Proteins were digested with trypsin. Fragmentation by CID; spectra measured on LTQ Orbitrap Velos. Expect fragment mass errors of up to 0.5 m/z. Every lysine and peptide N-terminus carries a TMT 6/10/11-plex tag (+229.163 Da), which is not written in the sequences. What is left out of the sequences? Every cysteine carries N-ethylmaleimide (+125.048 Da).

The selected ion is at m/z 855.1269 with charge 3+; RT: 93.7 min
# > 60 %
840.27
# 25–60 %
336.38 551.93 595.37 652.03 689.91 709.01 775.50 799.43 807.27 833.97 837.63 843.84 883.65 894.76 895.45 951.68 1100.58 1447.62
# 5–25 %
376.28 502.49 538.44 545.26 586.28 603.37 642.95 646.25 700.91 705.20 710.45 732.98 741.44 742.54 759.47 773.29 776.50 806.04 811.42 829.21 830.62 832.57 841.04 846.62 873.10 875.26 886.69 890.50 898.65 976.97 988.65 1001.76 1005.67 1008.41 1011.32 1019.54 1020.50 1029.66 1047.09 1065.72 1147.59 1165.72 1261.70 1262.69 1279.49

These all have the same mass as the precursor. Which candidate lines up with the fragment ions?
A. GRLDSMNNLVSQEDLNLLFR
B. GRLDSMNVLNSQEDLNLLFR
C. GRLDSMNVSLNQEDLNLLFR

C = GRLDSMNVSLNQEDLNLLFR. b and y ion matches: 12 for A, 13 for B and 16 for C.

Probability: 99%
Peak identities:
336.38  b4^2
502.49  b7^2
538.44  b3-H2O
551.93  b8^2
595.37  b9^2
642.95  b10-H2O^2
652.03  b10^2
709.01  b11^2
741.44  b5-NH3
773.29  b12^2
775.50  y6
776.50  y6 iso1
837.63  b13^2
890.50  y7
951.68  b15^2
1008.41  b16^2
1019.54  y8
1147.59  y9
1261.70  y10
1262.69  y10 iso1